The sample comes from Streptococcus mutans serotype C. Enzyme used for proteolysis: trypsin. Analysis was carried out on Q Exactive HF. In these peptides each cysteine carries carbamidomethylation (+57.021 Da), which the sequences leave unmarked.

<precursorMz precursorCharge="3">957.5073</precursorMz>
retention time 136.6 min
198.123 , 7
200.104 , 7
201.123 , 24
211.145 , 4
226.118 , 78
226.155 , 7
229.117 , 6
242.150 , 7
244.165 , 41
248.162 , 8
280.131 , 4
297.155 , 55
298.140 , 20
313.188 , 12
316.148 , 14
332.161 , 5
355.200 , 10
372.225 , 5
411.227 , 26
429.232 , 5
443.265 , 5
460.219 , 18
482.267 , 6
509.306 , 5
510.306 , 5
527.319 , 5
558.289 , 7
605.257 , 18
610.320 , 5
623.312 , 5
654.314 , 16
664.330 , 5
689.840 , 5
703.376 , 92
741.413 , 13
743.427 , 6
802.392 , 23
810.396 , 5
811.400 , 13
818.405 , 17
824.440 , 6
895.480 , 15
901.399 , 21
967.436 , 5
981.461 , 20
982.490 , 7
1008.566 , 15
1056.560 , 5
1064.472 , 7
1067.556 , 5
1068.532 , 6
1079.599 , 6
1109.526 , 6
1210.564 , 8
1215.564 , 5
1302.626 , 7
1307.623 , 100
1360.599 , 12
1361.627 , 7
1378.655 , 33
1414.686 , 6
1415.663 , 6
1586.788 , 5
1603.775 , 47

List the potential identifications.
DLSIAQLATLAGIPQAPTQYDPYAQPK
Probability correct: 99%

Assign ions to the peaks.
{"244.165": "y2", "372.225": "y3", "443.265": "y4", "703.376": "y6", "818.405": "y7", "981.461": "y8", "1109.526": "y9", "1210.564": "y10", "1307.623": "y11", "654.314": "y11^2+", "1378.655": "y12", "689.840": "y12^2+", "1603.775": "y14", "802.392": "y14^2+", "229.117": "b2", "316.148": "b3", "429.232": "b4", "741.413": "b7", "226.155": "y2-H2O", "355.200": "y3-NH3", "1361.627": "y12-NH3", "298.140": "b3-H2O", "411.227": "b4-H2O", "482.267": "b5-H2O", "610.320": "b6-H2O", "895.480": "b9-H2O", "1008.566": "b10-H2O", "1079.599": "b11-H2O", "201.123": "a2", "198.123": "internal PQ-CO", "200.104": "internal AQ", "211.145": "internal IP", "226.118": "internal PQ", "242.150": "internal QL", "297.155": "internal PQA", "313.188": "internal IAQ", "332.161": "internal PYA", "460.219": "internal PYAQ", "605.257": "internal PTQYD", "623.312": "internal PQAPTQ"}

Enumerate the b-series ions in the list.
b2, b3, b4 and b7.

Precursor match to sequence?
Calculated m/z: 957.5027; error: +4.8 ppm.

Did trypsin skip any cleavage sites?
Count: 0.

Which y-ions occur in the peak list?
y2, y3, y4, y6, y7, y8, y9, y10, y11, y12 and y14.